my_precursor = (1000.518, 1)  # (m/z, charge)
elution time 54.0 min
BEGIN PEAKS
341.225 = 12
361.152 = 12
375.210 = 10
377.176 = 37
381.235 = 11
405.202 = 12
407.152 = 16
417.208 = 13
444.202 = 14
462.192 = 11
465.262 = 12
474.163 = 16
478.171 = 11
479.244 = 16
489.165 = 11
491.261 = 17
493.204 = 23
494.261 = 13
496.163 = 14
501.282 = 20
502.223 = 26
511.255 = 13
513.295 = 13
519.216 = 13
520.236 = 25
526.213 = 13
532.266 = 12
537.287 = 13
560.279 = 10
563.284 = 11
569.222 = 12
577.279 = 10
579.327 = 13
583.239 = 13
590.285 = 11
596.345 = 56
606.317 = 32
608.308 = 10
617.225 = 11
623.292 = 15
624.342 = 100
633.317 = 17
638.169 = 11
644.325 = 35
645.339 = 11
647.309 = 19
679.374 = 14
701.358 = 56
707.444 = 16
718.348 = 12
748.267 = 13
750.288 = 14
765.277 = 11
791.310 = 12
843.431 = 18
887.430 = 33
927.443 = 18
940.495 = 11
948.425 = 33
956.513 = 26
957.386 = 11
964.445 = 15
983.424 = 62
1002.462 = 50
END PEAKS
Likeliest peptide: LWGPGLPNF
Reliability: very strong
Mods: none
Theoretical neutral mass: 999.5178 Da
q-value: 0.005
Source protein: Protein PML (PML, P29590)
Location: 679-687
Protein's organism: Homo sapiens
Residues whose order the peaks leave open: P4-G5, P7-F9
Ions assigned:
377.176 y3
511.255 b5
596.345 a6
606.317 b6-H2O
624.342 b6
644.325 y6
645.339 y6 M+1
701.358 y7
887.430 y8

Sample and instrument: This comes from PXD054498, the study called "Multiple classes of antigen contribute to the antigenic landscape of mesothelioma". Organism: Homo sapiens. The peptides went into the measurement without being digested by a protease. MS/MS acquired on Bruker Daltonics timsTOF series.